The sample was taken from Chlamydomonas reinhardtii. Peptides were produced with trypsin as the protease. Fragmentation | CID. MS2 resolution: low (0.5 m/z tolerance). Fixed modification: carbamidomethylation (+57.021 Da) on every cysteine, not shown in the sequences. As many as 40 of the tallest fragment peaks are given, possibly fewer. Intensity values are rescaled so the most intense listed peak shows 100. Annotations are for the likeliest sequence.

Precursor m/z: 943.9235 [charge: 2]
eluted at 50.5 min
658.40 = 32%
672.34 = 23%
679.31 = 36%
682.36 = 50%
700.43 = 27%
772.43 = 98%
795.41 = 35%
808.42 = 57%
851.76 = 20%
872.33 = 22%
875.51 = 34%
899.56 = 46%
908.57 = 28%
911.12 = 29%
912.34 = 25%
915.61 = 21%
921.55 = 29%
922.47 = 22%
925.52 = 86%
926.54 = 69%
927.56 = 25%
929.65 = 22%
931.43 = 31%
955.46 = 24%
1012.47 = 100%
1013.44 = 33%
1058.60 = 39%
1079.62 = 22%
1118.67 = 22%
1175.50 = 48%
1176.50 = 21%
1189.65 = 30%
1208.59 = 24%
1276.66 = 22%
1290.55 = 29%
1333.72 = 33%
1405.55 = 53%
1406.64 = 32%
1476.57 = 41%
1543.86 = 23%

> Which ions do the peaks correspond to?
y(5) at 679.31, y(6) +E at 808.42, y(7) +F at 955.46, y(8) +G at 1012.47, y(9) +Y at 1175.50, y(10) +D at 1290.55, y(11) +D at 1405.55, y(12) +A at 1476.57, y(13)^2+ +L at 795.41, y(14)^2+ +I at 851.76, b(8) at 875.51, b(10) +GF at 1079.62, b(11) +E at 1208.59, y(8) 13C at 1013.44, y(9) 13C at 1176.50, y(11) 13C at 1406.64

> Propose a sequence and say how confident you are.
IAILADDYGFECSCPR
Probability correct: 0.99

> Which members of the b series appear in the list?
b8, b10 and b11.

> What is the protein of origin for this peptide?
Uncharacterized protein (CHLRE_13g580550v5, A8HTU8), residues 263 to 278.

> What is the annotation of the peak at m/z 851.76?
m/z 851.76: y(14)^2+, the last 14 residues (ILADDYGFECSCPR), charge 2+.

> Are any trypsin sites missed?
No missed cleavages.